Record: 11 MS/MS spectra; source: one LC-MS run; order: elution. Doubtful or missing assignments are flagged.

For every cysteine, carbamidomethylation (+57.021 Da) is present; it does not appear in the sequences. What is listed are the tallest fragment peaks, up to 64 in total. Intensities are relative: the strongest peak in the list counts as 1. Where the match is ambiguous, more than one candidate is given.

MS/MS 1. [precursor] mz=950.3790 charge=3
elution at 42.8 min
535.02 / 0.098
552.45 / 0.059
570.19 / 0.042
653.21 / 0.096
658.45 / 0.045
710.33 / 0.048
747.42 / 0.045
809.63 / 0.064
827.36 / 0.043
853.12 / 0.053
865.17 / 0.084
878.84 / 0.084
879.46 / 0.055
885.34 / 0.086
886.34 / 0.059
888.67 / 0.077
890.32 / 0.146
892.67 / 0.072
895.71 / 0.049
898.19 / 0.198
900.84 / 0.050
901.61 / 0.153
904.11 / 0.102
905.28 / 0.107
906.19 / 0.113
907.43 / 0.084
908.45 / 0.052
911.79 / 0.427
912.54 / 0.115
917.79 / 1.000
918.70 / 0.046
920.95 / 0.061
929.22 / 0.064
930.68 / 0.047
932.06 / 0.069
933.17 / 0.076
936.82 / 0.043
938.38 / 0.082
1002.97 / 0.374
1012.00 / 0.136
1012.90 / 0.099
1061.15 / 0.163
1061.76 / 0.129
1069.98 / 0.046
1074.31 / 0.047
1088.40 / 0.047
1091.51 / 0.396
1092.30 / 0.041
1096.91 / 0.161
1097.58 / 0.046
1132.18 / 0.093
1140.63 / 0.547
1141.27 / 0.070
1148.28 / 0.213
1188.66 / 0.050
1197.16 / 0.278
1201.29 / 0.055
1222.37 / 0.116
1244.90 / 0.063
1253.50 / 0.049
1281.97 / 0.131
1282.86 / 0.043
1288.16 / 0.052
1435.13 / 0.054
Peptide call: ASQGLISAVENS(+79.97)ES(+79.97)DSS(+79.97)EAKEEVSR, probability 50% / ASQGLISAVENS(+79.97)ES(+79.97)DS(+79.97)SEAKEEVSR, probability 40% / ASQGLISAVENS(+79.97)ESDS(+79.97)S(+79.97)EAKEEVSR, probability 5%
Ions assigned (first sequence): 710.33 [b(8)-18] | 747.42 [y(6)] | 827.36 [b(9)] | 890.32 [y(14)(2+)] | 917.79 [p-98(3+)] | 938.38 [y(15)-18(2+) or b(10)-18] | 1002.97 [b(19)-98(2+) or y(16)-18(2+)] | 1012.00 [y(16)(2+)] | 1061.76 [y(17)(2+)] | 1091.51 [y(19)-98(2+)] | 1096.91 [y(18)(2+)] | 1140.63 [y(19)(2+)] | 1148.28 [y(20)-98(2+)] | 1197.16 [y(20)(2+)] | 1253.50 [y(21)(2+)] | 1281.97 [y(22)(2+)]

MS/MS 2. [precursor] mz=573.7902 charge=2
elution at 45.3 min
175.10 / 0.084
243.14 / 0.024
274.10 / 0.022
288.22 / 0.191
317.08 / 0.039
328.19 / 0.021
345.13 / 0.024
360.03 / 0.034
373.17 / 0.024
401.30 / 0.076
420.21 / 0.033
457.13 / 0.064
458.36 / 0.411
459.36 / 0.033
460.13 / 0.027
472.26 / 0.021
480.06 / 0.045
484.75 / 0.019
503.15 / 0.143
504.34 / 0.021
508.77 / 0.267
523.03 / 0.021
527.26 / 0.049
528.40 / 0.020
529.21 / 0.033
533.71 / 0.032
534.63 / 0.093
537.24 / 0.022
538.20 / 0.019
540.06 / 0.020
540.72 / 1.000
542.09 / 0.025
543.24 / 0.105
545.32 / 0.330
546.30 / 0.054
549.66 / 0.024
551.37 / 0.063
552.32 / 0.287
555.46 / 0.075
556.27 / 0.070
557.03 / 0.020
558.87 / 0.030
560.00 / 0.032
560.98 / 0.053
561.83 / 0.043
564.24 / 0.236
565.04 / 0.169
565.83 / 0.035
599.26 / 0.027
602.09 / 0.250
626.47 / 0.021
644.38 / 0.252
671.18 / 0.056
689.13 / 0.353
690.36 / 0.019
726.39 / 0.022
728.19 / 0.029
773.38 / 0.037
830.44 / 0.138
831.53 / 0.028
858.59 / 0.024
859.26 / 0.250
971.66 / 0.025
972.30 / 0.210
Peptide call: (+43.01)-SGEGEVSGLLR, probability 90%
Formula: C46H79N15O19
Monoisotopic mass: 1145.5677 Da
Ions assigned: 175.10 [y(1)] | 288.22 [y(2)] | 317.08 [b(3)] | 401.30 [y(3)] | 458.36 [y(4)] | 459.36 [y(4)+i] | 503.15 [b(5)] | 504.34 [b(5)+i] | 508.77 [y(10)(2+)] | 527.26 [y(5)-18] | 545.32 [y(5)] | 546.30 [y(5)+i] | 602.09 [b(6)] | 626.47 [y(6)-18] | 644.38 [y(6)] | 671.18 [b(7)-18] | 689.13 [b(7)] | 728.19 [b(8)-18] | 773.38 [y(7)] | 830.44 [y(8)] | 831.53 [y(8)+i] | 859.26 [b(9)] | 972.30 [b(10)]

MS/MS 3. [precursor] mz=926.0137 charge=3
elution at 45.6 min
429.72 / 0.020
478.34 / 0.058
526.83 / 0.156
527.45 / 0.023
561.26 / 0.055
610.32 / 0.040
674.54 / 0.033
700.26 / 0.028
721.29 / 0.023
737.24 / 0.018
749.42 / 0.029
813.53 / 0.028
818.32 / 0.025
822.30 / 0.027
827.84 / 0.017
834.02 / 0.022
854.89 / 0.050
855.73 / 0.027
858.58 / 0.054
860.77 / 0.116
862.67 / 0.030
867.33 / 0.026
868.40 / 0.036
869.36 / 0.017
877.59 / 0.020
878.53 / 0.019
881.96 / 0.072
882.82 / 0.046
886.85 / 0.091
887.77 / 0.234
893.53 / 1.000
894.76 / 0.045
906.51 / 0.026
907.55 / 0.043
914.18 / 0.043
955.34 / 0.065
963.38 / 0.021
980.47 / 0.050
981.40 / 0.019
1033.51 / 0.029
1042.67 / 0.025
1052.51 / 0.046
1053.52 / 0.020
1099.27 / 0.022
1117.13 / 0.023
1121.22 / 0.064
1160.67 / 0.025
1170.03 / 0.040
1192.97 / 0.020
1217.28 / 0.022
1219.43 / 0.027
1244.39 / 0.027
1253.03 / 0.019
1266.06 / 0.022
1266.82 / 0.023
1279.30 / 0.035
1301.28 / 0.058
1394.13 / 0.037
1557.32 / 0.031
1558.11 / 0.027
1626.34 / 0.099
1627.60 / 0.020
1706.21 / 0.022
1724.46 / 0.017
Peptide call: NRS(+79.97)PSDS(+79.97)DMEDYS(+79.97)PPPSLSEVAR, probability 55% / NRS(+79.97)PS(+79.97)DSDMEDYS(+79.97)PPPSLSEVAR, probability 25% / NRSPS(+79.97)DS(+79.97)DMEDYS(+79.97)PPPSLSEVAR, probability 10%
Ions assigned (first sequence): 478.34 [y(9)(2+)] | 526.83 [b(9)-98(2+) or y(10)(2+)] | 610.32 [y(11)(2+)] | 700.26 [y(13)-98(2+)] | 737.24 [b(6)] | 749.42 [y(13)(2+)] | 858.58 [y(8)] | 887.77 [y(16)-98(2+)] | 893.53 [p-98(3+)] | 955.34 [y(9)] | 1052.51 [y(10)] | 1053.52 [y(10)+i] | 1170.03 [y(20)(2+)] | 1217.28 [b(21)-98(2+)] | 1219.43 [y(11)] | 1266.06 [b(21)(2+)] | 1279.30 [b(10)] | 1557.32 [b(12)] | 1626.34 [b(13)-98] | 1724.46 [b(13)]

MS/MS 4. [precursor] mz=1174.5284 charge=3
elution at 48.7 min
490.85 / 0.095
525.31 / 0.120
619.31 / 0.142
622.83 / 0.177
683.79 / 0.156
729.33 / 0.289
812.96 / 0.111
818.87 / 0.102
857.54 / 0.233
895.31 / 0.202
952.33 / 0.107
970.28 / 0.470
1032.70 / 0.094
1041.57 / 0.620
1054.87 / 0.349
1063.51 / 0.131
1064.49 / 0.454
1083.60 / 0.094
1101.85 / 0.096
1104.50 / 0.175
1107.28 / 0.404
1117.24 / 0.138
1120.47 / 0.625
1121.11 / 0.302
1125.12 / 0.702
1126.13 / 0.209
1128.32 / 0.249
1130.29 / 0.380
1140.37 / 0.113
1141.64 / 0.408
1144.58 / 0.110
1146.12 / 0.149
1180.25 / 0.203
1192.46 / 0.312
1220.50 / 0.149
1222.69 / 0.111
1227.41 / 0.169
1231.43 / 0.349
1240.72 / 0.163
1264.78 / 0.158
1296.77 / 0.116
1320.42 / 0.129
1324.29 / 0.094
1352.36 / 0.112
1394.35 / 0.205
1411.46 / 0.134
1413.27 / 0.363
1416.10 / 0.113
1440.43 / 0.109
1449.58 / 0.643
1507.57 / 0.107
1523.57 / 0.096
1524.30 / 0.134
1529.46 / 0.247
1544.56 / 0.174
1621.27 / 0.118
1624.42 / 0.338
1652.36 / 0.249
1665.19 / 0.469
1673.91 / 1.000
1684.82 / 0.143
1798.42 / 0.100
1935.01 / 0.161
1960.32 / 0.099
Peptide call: GNNS(+79.97)AVGSNADLTIEEDEEEEPVALQQAQQVR at M+1, probability 85% / GNNSAVGS(+79.97)NADLTIEEDEEEEPVALQQAQQVR at M+1, probability 10%
Formula: C140H227N42O62P
Monoisotopic mass: 3519.5639 Da
Ions assigned (first sequence): 619.31 [y(11)(2+)] | 622.83 [b(6)] | 683.79 [y(12)(2+)] | 729.33 [y(6)] | 812.96 [y(14)(2+)] | 952.33 [y(8)-18 or b(10)] | 970.28 [y(8)] | 1041.57 [y(9)] | 1064.49 [y(18)(2+)] | 1120.47 [y(19)(2+)] | 1140.37 [y(10)] | 1141.64 [p-98(3+)] | 1180.25 [b(12)] | 1220.50 [y(11)-17] | 1227.41 [y(21)(2+)] | 1231.43 [b(23)-18(2+)] | 1240.72 [b(23)(2+)] | 1320.42 [y(23)(2+)] | 1394.35 [b(14)] | 1411.46 [b(27)-98(2+)] | 1440.43 [y(26)-18(2+)] | 1449.58 [y(26)(2+)] | 1523.57 [b(15)] | 1652.36 [b(16)] | 1673.91 [b(31)(2+)]

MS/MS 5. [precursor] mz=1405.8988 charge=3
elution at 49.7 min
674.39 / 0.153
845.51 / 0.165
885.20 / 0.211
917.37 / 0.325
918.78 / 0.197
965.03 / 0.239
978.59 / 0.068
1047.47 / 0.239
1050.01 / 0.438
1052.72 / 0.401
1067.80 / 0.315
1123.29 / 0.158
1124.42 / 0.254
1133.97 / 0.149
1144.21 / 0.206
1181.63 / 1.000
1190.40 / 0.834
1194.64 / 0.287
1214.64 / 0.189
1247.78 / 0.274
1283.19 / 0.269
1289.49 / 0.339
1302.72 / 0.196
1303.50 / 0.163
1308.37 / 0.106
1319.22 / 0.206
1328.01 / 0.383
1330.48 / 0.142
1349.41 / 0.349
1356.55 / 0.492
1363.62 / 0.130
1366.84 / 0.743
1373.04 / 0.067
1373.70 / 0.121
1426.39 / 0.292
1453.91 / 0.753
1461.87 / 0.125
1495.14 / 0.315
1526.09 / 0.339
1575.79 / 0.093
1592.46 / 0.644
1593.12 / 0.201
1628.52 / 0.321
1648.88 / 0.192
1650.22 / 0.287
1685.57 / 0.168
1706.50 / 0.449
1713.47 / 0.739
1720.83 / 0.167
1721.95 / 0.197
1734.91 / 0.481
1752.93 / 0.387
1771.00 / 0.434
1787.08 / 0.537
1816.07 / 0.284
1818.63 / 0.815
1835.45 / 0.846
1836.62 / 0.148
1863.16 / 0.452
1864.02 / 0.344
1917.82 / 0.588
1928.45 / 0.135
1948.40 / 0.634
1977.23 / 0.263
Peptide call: GADEDVDTFRQES(+79.97)QENSYDIDQGNLNFDEEPSDLQD at M+1, probability 45% / GADEDVDTFRQESQENS(+79.97)YDIDQGNLNFDEEPSDLQD at M+1, probability 35% / GADEDVDT(+79.97)FRQESQENSYDIDQGNLNFDEEPSDLQD at M+1, probability 10%
Ions assigned (first sequence): 845.51 [b(15)-98(2+)] | 1133.97 [b(19)(2+)] | 1190.40 [b(20)(2+)] | 1247.78 [b(21)(2+)] | 1302.72 [b(22)-18(2+)] | 1308.37 [y(11)] | 1373.04 [p-98(3+)] | 1453.91 [b(25)(2+)] | 1461.87 [b(26)-98(2+)] | 1592.46 [y(14)] | 1593.12 [b(28)-98(2+)] | 1706.50 [y(28)(2+) or b(29)(2+)] | 1721.95 [b(30)-98(2+)] | 1771.00 [b(30)(2+)] | 1835.45 [y(16)] | 1836.62 [y(16)+i] | 1863.16 [b(32)(2+)] | 1928.45 [b(34)-98(2+)] | 1948.40 [y(17)] | 1977.23 [b(34)(2+) or y(33)-18(2+)]

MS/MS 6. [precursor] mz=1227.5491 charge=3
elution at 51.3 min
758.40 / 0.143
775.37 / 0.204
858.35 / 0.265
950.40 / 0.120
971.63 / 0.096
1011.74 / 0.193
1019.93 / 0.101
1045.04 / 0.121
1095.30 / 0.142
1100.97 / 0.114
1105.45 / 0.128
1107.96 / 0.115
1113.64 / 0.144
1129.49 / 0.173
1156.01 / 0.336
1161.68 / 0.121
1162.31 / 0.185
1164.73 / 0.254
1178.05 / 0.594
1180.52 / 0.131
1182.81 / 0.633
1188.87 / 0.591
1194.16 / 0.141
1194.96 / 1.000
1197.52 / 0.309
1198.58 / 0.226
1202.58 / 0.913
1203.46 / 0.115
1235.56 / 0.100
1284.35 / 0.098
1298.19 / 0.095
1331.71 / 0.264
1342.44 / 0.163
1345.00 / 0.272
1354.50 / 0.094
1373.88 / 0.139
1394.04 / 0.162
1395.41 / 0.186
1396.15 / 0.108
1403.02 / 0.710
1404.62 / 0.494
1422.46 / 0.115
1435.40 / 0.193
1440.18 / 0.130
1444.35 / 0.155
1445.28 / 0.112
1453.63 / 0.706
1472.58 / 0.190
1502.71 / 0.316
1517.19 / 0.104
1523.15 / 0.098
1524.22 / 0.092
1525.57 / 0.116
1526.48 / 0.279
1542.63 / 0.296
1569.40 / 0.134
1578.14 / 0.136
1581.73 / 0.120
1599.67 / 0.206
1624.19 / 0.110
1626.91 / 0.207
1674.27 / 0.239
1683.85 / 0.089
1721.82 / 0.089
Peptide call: VAEFN(+0.98)NVTPLSEEEVT(+79.97)SVKDMS(+79.97)PSAETEAPLAK, probability 45% / VAEFNN(+0.98)VTPLSEEEVT(+79.97)SVKDMS(+79.97)PSAETEAPLAK, probability 15% / VAEFNNVTPLS(+79.97)EEEVTSVKDMS(+79.97)PSAETEAPLAK at M+1, probability 10%
Ions assigned (first sequence): 775.37 [b(7)] | 858.35 [y(8)] | 1011.74 [y(18)(2+) or y(19)-98(2+)] | 1113.64 [y(11)] | 1194.96 [p-98(3+)] | 1235.56 [b(22)-98(2+)] | 1298.19 [y(23)(2+)] | 1354.50 [y(24)(2+)] | 1403.02 [y(25)(2+)] | 1404.62 [y(26)-98(2+)] | 1453.63 [y(26)(2+)] | 1526.48 [y(14)] | 1542.63 [b(14)-18 or b(28)-98(2+)] | 1578.14 [b(29)-98(2+)] | 1626.91 [b(30)-98(2+) or b(29)(2+)]

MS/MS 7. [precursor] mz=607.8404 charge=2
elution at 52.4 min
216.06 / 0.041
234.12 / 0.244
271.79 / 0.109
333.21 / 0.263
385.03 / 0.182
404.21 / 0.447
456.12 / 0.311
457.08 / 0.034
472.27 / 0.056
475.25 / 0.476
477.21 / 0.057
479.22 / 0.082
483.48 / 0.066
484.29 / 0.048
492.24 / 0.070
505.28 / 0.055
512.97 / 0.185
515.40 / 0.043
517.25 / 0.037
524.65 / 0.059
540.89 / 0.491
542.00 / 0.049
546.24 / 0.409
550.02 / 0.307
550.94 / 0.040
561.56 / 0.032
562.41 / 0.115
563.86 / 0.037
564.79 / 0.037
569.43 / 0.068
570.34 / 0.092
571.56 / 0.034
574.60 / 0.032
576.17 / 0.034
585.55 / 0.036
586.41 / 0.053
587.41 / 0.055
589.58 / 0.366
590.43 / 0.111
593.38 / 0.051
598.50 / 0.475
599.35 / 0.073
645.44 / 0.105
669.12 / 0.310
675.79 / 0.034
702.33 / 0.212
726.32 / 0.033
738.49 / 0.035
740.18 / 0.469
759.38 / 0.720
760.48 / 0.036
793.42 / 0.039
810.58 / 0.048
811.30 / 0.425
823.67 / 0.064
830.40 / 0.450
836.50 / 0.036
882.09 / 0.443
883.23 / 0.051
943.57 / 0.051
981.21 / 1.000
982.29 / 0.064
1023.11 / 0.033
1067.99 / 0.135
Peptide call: (+43.01)-DLLAGGVAAAVSK, probability 85%
Formula: C52H91N15O18
Monoisotopic mass: 1213.6667 Da
Ions assigned: 216.06 [y(2)-18] | 234.12 [y(2)] | 271.79 [b(2)] | 333.21 [y(3)] | 385.03 [b(3)] | 404.21 [y(4)] | 456.12 [b(4)] | 472.27 [y(11)(2+)] | 475.25 [y(5)] | 512.97 [b(5)] | 546.24 [y(6)] | 570.34 [b(6)] | 598.50 [p-18(2+)] | 645.44 [y(7)] | 669.12 [b(7)] | 702.33 [y(8)] | 740.18 [b(8)] | 759.38 [y(9)] | 760.48 [y(9)+i] | 793.42 [b(9)-18] | 811.30 [b(9)] | 830.40 [y(10)] | 943.57 [y(11)] | 981.21 [b(11)] | 982.29 [b(11)+i]

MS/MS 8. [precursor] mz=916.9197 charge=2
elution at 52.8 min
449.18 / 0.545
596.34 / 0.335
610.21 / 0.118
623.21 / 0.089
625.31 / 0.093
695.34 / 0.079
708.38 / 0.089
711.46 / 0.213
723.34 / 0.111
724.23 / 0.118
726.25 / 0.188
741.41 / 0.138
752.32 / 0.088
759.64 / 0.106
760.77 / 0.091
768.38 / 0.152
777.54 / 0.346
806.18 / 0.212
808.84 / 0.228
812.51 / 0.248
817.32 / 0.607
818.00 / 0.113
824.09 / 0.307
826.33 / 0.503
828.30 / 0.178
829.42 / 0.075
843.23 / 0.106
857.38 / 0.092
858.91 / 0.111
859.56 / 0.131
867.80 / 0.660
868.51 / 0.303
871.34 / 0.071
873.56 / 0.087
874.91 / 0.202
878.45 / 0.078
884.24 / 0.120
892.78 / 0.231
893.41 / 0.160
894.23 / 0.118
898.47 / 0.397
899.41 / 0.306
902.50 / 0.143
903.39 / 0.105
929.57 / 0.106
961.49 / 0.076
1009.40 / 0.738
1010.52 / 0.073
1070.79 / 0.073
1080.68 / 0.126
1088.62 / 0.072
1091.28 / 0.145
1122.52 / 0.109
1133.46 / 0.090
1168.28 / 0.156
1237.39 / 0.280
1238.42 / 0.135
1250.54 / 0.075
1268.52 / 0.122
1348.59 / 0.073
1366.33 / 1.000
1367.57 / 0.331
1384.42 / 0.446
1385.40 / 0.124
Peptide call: TPS(+79.97)SEEISPTKFPGLY, probability 50% / TPSS(+79.97)EEISPTKFPGLY, probability 50%
Ions assigned (first sequence): 449.18 [y(4)] | 596.34 [y(5)] | 724.23 [y(6)] | 726.25 [b(7)-98] | 741.41 [b(13)(2+)] | 777.54 [b(15)-98(2+)] | 806.18 [b(7)-18] | 824.09 [b(7)] | 826.33 [b(15)(2+)] | 867.80 [p-98(2+)] | 1009.40 [y(9)] | 1010.52 [y(9)+i] | 1091.28 [b(10)-18] | 1122.52 [y(10)] | 1237.39 [b(11)] | 1238.42 [b(11)+i] | 1384.42 [b(12)] | 1385.40 [b(12)+i]

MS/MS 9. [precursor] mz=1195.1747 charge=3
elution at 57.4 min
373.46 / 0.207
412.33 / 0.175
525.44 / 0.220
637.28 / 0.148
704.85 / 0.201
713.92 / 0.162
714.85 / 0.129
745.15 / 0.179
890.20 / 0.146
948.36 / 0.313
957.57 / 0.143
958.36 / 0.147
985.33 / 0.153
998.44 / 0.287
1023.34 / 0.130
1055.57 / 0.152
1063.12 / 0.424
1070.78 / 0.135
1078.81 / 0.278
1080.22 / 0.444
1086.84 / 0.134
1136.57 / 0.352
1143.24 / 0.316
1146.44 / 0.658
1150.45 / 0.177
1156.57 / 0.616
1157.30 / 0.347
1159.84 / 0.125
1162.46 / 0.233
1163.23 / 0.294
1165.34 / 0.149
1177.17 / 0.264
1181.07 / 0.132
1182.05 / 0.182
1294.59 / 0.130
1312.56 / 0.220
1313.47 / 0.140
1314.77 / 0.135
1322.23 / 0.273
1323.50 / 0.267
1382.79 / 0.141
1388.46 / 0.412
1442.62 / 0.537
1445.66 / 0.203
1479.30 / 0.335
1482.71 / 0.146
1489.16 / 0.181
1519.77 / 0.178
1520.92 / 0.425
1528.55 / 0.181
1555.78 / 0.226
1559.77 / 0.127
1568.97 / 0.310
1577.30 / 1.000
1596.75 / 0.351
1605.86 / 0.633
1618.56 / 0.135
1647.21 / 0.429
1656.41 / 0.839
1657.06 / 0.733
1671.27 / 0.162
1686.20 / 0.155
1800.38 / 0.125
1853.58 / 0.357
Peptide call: EGWTDSDS(+79.97)PEQEEVGDDAELLQ(+0.98)CQLQLGTPR, probability 25% / EGWTDSDS(+79.97)PEQEEVGDDAELLQCQ(+0.98)LQLGTPR, probability 20% / EGWTDSDS(+79.97)PEQEEVGDDAELLQCQLQ(+0.98)LGTPR, probability 10% / EGWTDSDS(+79.97)PEQEEVGDDAELLQCQLQLGTPR at M+1, probability 10%
Ions assigned (first sequence): 412.33 [y(4)-18] | 525.44 [y(5)-18] | 958.36 [b(8)] | 998.44 [y(18)-18(2+)] | 1055.57 [y(9)-17 or b(9)] | 1078.81 [b(19)(2+)] | 1086.84 [b(20)-98(2+)] | 1136.57 [y(20)(2+)] | 1143.24 [b(21)-98(2+)] | 1162.46 [p-98(3+)] | 1312.56 [b(11)] | 1313.47 [b(11)+i] | 1314.77 [y(11)] | 1445.66 [y(25)-18(2+)] | 1489.16 [y(26)-18(2+)] | 1520.92 [b(26)(2+)] | 1528.55 [b(27)-98(2+)] | 1555.78 [y(27)(2+)] | 1568.97 [b(27)-18(2+)] | 1605.86 [b(28)(2+) or y(28)(2+)] | 1657.06 [b(29)(2+)]

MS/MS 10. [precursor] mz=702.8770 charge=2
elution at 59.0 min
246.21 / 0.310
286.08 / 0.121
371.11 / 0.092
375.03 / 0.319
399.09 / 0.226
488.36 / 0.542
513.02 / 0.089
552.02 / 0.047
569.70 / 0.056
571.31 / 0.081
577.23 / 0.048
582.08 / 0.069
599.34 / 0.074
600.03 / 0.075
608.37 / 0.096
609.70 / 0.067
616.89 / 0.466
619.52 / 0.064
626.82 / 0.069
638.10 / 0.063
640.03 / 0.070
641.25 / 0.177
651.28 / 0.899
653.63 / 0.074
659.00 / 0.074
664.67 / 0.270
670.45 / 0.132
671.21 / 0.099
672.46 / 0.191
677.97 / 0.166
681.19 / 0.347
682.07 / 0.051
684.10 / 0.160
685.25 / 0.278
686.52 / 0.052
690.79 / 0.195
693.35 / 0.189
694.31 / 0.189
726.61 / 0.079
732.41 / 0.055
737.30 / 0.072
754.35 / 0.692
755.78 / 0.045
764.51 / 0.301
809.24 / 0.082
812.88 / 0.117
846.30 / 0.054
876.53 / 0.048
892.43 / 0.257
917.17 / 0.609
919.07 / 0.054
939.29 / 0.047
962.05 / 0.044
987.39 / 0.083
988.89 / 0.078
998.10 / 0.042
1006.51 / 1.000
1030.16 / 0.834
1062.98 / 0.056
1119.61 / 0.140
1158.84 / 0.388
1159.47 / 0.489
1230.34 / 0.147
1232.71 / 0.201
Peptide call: (+43.01)-ELINQIYLEAR, probability 90%
Formula: C62H101N17O20
Monoisotopic mass: 1403.7409 Da
Ions assigned: 246.21 [y(2)] | 286.08 [b(2)] | 371.11 [a(3)] | 375.03 [y(3)] | 399.09 [b(3)] | 488.36 [y(4)] | 513.02 [b(4)] | 616.89 [y(10)(2+)] | 641.25 [b(5)] | 651.28 [y(5)] | 737.30 [b(6)-17] | 754.35 [b(6)] | 764.51 [y(6)] | 892.43 [y(7)] | 917.17 [b(7)] | 1006.51 [y(8)] | 1119.61 [y(9)] | 1159.47 [b(9)] | 1230.34 [b(10)] | 1232.71 [y(10)]

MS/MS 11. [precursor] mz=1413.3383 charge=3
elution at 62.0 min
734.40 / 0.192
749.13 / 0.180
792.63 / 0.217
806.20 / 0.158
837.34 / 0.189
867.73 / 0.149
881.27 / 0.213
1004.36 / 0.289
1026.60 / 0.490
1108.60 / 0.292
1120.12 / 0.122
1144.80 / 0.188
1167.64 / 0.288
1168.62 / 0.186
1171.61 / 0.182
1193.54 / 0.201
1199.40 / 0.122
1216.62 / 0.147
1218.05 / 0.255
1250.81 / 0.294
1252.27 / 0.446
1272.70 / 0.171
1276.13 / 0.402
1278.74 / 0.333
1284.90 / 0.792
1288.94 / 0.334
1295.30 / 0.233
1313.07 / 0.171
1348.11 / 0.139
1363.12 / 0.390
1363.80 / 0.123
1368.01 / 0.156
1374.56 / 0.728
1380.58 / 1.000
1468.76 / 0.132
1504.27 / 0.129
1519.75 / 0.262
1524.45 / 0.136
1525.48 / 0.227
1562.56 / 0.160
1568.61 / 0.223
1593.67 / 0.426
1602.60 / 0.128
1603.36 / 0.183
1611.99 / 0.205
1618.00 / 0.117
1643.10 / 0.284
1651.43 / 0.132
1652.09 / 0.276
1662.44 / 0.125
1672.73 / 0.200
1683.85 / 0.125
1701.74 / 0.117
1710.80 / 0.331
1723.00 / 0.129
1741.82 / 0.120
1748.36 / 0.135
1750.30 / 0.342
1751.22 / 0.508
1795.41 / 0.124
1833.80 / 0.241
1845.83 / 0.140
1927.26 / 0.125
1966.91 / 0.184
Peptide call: LAEAPSPAPTPS(+79.97)PTPLEDFGLQTSASPGRLS(+79.97)PDFVEELR at M+1, probability 25% / LAEAPS(+79.97)PAPTPSPTPLEDFGLQTSASPGRLS(+79.97)PDFVEELR at M+1, probability 20% / LAEAPSPAPTPS(+79.97)PTPLEDFGLQTSAS(+79.97)PGRLSPDFVEELR at M+1, probability 10% / LAEAPSPAPT(+79.97)PSPTPLEDFGLQTSASPGRLS(+79.97)PDFVEELR at M+1, probability 5%
Ions assigned (first sequence): 792.63 [y(14)-98(2+) or y(6)] | 1004.36 [y(8)] | 1120.12 [y(20)(2+)] | 1144.80 [y(21)-98(2+)] | 1167.64 [y(31)(3+)] | 1171.61 [y(9)] | 1193.54 [y(21)(2+)] | 1199.40 [b(12) or b(23)(2+)] | 1276.13 [y(36)-98(3+)] | 1278.74 [b(25)(2+)] | 1284.90 [y(35)(3+) or y(10)] | 1313.07 [b(26)-18(2+)] | 1380.58 [p-98(3+)] | 1519.75 [y(27)(2+)] | 1568.61 [b(31)-98(2+)] | 1603.36 [y(28)(2+)] | 1652.09 [y(29)(2+)] | 1741.82 [y(16)-98 or y(31)-18(2+)] | 1751.22 [y(31)(2+)] | 1833.80 [b(18)-18] | 1927.26 [y(35)(2+)]

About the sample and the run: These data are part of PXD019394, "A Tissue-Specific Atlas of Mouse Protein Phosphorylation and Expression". Species of origin: Mus musculus. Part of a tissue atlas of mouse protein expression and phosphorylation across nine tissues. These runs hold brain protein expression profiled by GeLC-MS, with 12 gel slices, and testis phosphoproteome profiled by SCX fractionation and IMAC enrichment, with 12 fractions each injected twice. Sample conditions: run type: fraction series; material: testis; extract: phosphopeptides, SCX-IMAC enrichment; fraction: 3. Enzyme: trypsin. Run on LTQ Orbitrap, fragmented with CID. Fragments were measured at unit resolution, so match them within 0.5 m/z.